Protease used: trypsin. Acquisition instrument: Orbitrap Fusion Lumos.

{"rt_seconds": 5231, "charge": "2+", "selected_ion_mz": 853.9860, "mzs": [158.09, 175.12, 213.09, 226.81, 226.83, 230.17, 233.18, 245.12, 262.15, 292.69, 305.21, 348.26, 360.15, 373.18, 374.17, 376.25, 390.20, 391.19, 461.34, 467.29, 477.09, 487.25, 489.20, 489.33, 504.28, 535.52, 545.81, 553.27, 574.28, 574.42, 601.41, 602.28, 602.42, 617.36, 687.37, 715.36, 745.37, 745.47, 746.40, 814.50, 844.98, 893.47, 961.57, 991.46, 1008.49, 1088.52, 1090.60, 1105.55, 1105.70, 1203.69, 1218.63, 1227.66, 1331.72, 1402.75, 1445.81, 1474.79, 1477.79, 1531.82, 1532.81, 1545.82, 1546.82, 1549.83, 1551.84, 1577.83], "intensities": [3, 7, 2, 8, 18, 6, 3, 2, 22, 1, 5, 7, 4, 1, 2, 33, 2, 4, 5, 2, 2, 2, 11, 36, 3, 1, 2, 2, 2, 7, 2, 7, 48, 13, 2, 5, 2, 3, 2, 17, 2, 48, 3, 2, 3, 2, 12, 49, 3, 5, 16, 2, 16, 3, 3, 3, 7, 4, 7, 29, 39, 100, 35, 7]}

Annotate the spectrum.
m/z 175.12: y1 +R
m/z 262.15: y2 +S
m/z 391.19: y3 +E
m/z 504.28: y4 +I
m/z 617.36: y5 +I
m/z 746.40: y6 +E
m/z 893.47: y7 +F
m/z 1008.49: y8 +D
m/z 1105.55: y9 +P
m/z 553.27: y9++
m/z 1218.63: y10 +L
m/z 1331.72: y11 +L
m/z 376.25: b1 +(tmtpro)-A
m/z 489.33: b2 +L
m/z 602.42: b3 +L
m/z 814.50: b5 +PD
m/z 961.57: b6 +F
m/z 1090.60: b7 +E
m/z 1203.69: b8 +I
m/z 1445.81: b10 +IE
m/z 158.09: y1-NH3
m/z 245.12: y2-NH3
m/z 373.18: y3-H2O
m/z 374.17: y3-NH3
m/z 487.25: y4-NH3
m/z 991.46: y8-NH3
m/z 1088.52: y9-NH3
m/z 348.26: a1
m/z 461.34: a2
m/z 574.42: a3
m/z 844.98: precursor-H2O++
m/z 213.09: internal PD
m/z 360.15: internal PDF
m/z 390.20: internal FEI
m/z 489.20: internal PDFE
m/z 602.28: internal PDFEI
m/z 715.36: internal PDFEII
m/z 305.21: tag ion

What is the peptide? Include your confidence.
(tmtpro)-ALLPDFEIIESR
Match confidence: 99%

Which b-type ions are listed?
b1, b2, b3, b5, b6, b7, b8 and b10.

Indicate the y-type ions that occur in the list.
y1, y2, y3, y4, y5, y6, y7, y8, y9, y10 and y11.